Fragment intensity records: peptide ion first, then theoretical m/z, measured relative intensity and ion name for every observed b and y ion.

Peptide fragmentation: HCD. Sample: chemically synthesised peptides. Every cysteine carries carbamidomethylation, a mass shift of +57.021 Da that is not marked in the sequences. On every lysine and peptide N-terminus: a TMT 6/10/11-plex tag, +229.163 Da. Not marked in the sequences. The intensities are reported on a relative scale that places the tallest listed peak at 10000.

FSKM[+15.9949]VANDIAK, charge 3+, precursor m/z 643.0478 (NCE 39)
- 376.276 [8037] <y1+>
- 377.239 [3035] <b1+>
- 411.268 [3928] <b3++>
- 447.313 [10000] <y2+>
- 464.271 [1608] <b2+>
- 484.786 [1786] <b4++>
- 534.320 [1250] <b5++>
- 560.397 [9463] <y3+>
- 569.838 [1071] <b6++>
- 626.860 [357] <b7++>
- 675.424 [3215] <y4+>
- 684.373 [2856] <b8++>
- 732.436 [357] <y9++>
- 775.952 [714] <y10++>
- 789.467 [3572] <y5+>
- 821.529 [536] <b3+>
- 860.504 [3572] <y6+>
- 959.572 [1250] <y7+>
- 1367.739 [357] <b8+>
- 1550.898 [714] <y10+>

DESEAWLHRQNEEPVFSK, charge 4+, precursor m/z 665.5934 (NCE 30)
- 305.692 [500] <y3++>
- 345.197 [400] <b1+>
- 376.276 [2200] <y1+>
- 403.752 [1600] <y5++>
- 463.308 [6201] <y2+>
- 474.240 [400] <b2+>
- 494.583 [100] <b10+++>
- 532.597 [600] <b11+++>
- 561.272 [300] <b3+>
- 575.611 [2500] <b12+++>
- 599.291 [300] <b8++>
- 610.376 [10000] <y3+>
- 618.625 [5801] <b13+++>
- 650.976 [6099] <b14+++>
- 677.341 [500] <b9++>
- 683.999 [900] <b15+++>
- 690.314 [1200] <b4+>
- 709.445 [1400] <y4+>
- 731.896 [200] <y10++>
- 741.370 [300] <b10++>
- 761.352 [2000] <b5+>
- 798.392 [500] <b11++>
- 800.426 [700] <y11++>
- 806.497 [2100] <y5+>
- 856.968 [300] <y12++>
- 862.913 [1100] <b12++>
- 927.434 [4500] <b13++>
- 947.431 [800] <b6+>
- 950.007 [100] <y13++>
- 975.961 [300] <b14++>
- 1025.495 [700] <b15++>
- 1060.515 [300] <b7+>

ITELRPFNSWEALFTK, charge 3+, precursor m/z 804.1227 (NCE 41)
- 343.254 [4600] <b1+>
- 376.276 [9502] <y1+>
- 421.768 [1400] <b5++>
- 444.302 [2200] <b2+>
- 469.281 [500] <y6++>
- 477.323 [7798] <y2+>
- 543.829 [200] <b7++>
- 573.345 [6699] <b3+>
- 600.851 [900] <b8++>
- 624.392 [8301] <y3+>
- 644.367 [1300] <b9++>
- 686.429 [2600] <b4+>
- 784.919 [300] <y11++>
- 801.927 [10000] <b11++>
- 808.513 [4500] <y5+>
- 837.446 [6899] <b12++>
- 842.530 [900] <b5+>
- 862.970 [300] <y12++>
- 893.988 [2700] <b13++>
- 919.512 [2700] <y13++>
- 937.556 [2100] <y6+>
- 939.582 [100] <b6+>
- 967.522 [900] <b14++>
- 984.033 [400] <y14++>
- 1018.046 [300] <b15++>
- 1034.557 [1300] <y15++>
- 1123.635 [800] <y7+>
- 1200.694 [300] <b8+>
- 1210.667 [500] <y8+>
- 1287.726 [300] <b9+>
- 1324.710 [300] <y9+>
- 1473.805 [200] <b10+>
- 1568.831 [800] <y11+>
- 1602.848 [1000] <b11+>
- 1673.885 [300] <b12+>
- 1786.969 [200] <b13+>

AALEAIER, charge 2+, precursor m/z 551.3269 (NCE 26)
- 175.119 [10000] <y1+>
- 301.207 [2500] <b1+>
- 304.162 [400] <y2+>
- 372.244 [1200] <b2+>
- 485.328 [1000] <b3+>
- 488.283 [4700] <y4+>
- 614.371 [5498] <b4+>
- 617.325 [600] <y5+>
- 685.408 [4900] <b5+>
- 730.409 [1100] <y6+>
- 798.492 [4399] <b6+>
- 801.446 [3000] <y7+>
- 927.535 [8901] <b7+>

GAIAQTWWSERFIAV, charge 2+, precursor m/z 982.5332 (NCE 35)
- 189.123 [769] <y2+>
- 287.192 [2886] <b1+>
- 358.229 [10000] <b2+>
- 471.313 [8462] <b3+>
- 542.350 [7114] <b4+>
- 605.377 [2886] <y5+>
- 670.409 [5962] <b5+>
- 758.399 [2886] <b11++>
- 771.456 [5000] <b6+>
- 821.452 [2115] <y7+>
- 831.933 [1923] <b12++>
- 888.475 [2307] <b13++>
- 923.994 [1154] <b14++>
- 957.536 [3655] <b7+>
- 1007.531 [1346] <y8+>
- 1143.615 [1538] <b8+>
- 1193.610 [1731] <y9+>
- 1294.658 [1154] <y10+>
- 1359.689 [1538] <b10+>
- 1422.716 [1154] <y11+>
- 1493.754 [2307] <y12+>

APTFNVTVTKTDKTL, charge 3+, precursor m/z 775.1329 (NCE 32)
- 301.207 [900] <b1+>
- 582.374 [1000] <y6++>
- 590.407 [7998] <y3+>
- 632.897 [2900] <y7++>
- 682.432 [1600] <y8++>
- 705.434 [1000] <y4+>
- 732.956 [2600] <y9++>
- 759.458 [4399] <b10++>
- 782.490 [1000] <y10++>
- 806.482 [2500] <y5+>
- 809.982 [1100] <b11++>
- 859.488 [1300] <b6+>
- 867.496 [10000] <b12++>
- 960.535 [800] <b7+>
- 1059.604 [400] <b8+>
- 1163.740 [700] <y6+>
- 1264.788 [1300] <y7+>
- 1363.856 [400] <y8+>
- 1464.904 [600] <y9+>

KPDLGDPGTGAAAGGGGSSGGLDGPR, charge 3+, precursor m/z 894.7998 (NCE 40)
- 175.119 [1200] <y1+>
- 272.172 [400] <y2+>
- 294.218 [500] <b1++>
- 329.193 [10000] <y3+>
- 400.258 [4800] <b3++>
- 444.220 [200] <y4+>
- 456.800 [300] <b4++>
- 485.310 [500] <b5++>
- 542.824 [9399] <b6++>
- 587.428 [2800] <b1+>
- 591.350 [300] <b7++>
- 614.326 [200] <y6+>
- 619.861 [700] <b8++>
- 670.385 [400] <b9++>
- 671.347 [600] <y7+>
- 698.895 [1200] <b10++>
- 734.414 [700] <b11++>
- 758.379 [500] <y8+>
- 769.933 [300] <b12++>
- 799.508 [1300] <b3+>
- 845.411 [300] <y9+>
- 902.433 [300] <y10+>
- 912.592 [200] <b4+>
- 959.454 [400] <y11+>
- 969.613 [300] <b5+>
- 1016.476 [800] <y12+>
- 1073.497 [2100] <y13+>
- 1084.640 [2300] <b6+>
- 1144.534 [1300] <y14+>
- 1215.571 [800] <y15+>
- 1238.714 [100] <b8+>
- 1286.608 [200] <y16+>
- 1343.630 [500] <y17+>
- 1444.677 [100] <y18+>
- 1501.699 [100] <y19+>
- 1598.752 [900] <y20+>

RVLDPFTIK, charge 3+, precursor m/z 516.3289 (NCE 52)
- 193.639 [10000] <b1++>
- 243.174 [2000] <b2++>
- 299.716 [2000] <b3++>
- 357.229 [9102] <b4++>
- 369.242 [6899] <y4++>
- 376.276 [7402] <y1+>
- 386.271 [3301] <b1+>
- 405.755 [900] <b5++>
- 479.290 [200] <b6++>
- 485.340 [1400] <b2+>
- 489.360 [2800] <y2+>
- 590.407 [2000] <y3+>
- 598.424 [1400] <b3+>
- 713.451 [2200] <b4+>
- 737.476 [300] <y4+>
- 834.529 [300] <y5+>

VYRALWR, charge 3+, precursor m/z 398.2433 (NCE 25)
- 175.119 [9702] <y1+>
- 237.645 [600] <y3++>
- 273.163 [500] <y4++>
- 324.705 [7900] <b3++>
- 329.239 [5898] <b1+>
- 351.214 [1100] <y5++>
- 360.224 [2600] <b4++>
- 361.198 [8599] <y2+>
- 416.766 [7002] <b5++>
- 432.746 [2700] <y6++>
- 474.282 [5898] <y3+>
- 492.302 [4399] <b2+>
- 509.805 [10000] <b6++>
- 545.319 [9102] <y4+>

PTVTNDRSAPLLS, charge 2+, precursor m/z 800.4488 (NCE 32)
- 219.134 [600] <y2+>
- 428.271 [1300] <b2+>
- 429.271 [1700] <y4+>
- 507.283 [1600] <b7++>
- 550.799 [1100] <b8++>
- 586.317 [2300] <b9++>
- 586.817 [700] <y11++>
- 628.387 [400] <b4+>
- 634.843 [700] <b10++>
- 691.385 [5801] <b11++>
- 742.430 [500] <b5+>
- 743.441 [4500] <y7+>
- 747.927 [10000] <b12++>
- 857.457 [3501] <b6+>
- 858.468 [1200] <y8+>
- 972.511 [500] <y9+>
- 1073.559 [1200] <y10+>
- 1171.627 [600] <b9+>
- 1172.627 [1000] <y11+>
- 1273.675 [400] <y12+>

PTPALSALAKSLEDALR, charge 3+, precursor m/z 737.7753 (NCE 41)
- 175.119 [8198] <y1+>
- 288.203 [600] <y2+>
- 359.240 [10000] <y3+>
- 428.271 [4800] <b2+>
- 474.267 [2300] <y4+>
- 596.361 [3101] <b4+>
- 603.310 [600] <y5+>
- 616.364 [900] <y9++>
- 672.906 [500] <y10++>
- 704.950 [1400] <b10++>
- 708.425 [700] <y11++>
- 709.445 [1600] <b5+>
- 716.394 [600] <y6+>
- 748.466 [700] <b11++>
- 751.941 [800] <y12++>
- 796.477 [1400] <b6+>
- 803.426 [1801] <y7+>
- 805.008 [400] <b12++>
- 808.483 [500] <y13++>
- 867.514 [2200] <b7+>
- 869.529 [600] <b13++>
- 892.528 [5098] <y15++>
- 927.043 [3301] <b14++>
- 943.051 [500] <y16++>
- 962.561 [800] <b15++>
- 980.598 [800] <b8+>
- 1019.103 [700] <b16++>
- 1051.635 [700] <b9+>
- 1160.684 [600] <y8+>
- 1231.721 [800] <y9+>
- 1415.842 [400] <y11+>

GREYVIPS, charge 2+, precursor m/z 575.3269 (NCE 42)
- 203.103 [10000] <y2+>
- 316.187 [300] <y3+>
- 368.203 [5601] <b4++>
- 417.737 [4900] <b5++>
- 443.293 [500] <b2+>
- 474.279 [1400] <b6++>
- 522.806 [300] <b7++>
- 572.335 [600] <b3+>
- 735.399 [2200] <b4+>
- 834.467 [3601] <b5+>
- 947.551 [600] <b6+>